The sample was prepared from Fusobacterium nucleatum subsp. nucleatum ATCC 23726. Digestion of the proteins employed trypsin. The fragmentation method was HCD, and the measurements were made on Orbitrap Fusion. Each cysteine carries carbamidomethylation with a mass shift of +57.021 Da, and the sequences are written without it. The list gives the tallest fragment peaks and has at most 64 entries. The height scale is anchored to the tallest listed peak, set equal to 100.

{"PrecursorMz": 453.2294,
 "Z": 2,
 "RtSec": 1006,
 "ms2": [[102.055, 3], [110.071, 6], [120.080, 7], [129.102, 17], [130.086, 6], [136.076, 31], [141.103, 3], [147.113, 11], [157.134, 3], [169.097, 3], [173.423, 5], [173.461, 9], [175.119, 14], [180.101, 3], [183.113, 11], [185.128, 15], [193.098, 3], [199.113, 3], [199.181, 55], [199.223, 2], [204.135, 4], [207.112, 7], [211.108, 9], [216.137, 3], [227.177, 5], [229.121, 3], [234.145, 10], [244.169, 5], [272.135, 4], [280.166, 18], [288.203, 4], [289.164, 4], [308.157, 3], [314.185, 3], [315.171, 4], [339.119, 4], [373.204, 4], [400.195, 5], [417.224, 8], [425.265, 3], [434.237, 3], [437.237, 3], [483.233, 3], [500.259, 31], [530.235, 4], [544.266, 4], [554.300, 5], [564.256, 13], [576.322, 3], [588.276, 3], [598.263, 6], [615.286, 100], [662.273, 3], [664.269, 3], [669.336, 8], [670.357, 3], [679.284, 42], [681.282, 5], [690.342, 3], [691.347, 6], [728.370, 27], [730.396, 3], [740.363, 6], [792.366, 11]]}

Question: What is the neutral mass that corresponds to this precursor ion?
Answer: In daltons, 904.444, from (m/z − 1.00728) × 2.

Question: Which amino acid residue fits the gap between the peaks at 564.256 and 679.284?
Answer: Observed difference: 115.028. Matching residue: aspartate (D). Residue mass: 115.027.

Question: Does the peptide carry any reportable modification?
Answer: Yes. What should be reported: oxidation on M4.

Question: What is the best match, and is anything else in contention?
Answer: IIDM(ox)QNR, very high, 99%

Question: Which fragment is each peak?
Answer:
mz,ion
615.286,y5-CH4SO
199.181,a2
679.284,y5
500.259,y4-CH4SO
728.370,y6-CH4SO
175.119,y1
564.256,y4
792.366,y6
417.224,y3
227.177,b2
400.195,y3-NH3
289.164,y2
272.135,y2-NH3

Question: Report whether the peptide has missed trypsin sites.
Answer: No.

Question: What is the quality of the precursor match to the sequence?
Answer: Calculated m/z: 453.2291; error: +0.7 ppm.

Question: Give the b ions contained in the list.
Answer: b2.

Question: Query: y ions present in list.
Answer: y1, y2, y3, y4, y5 and y6.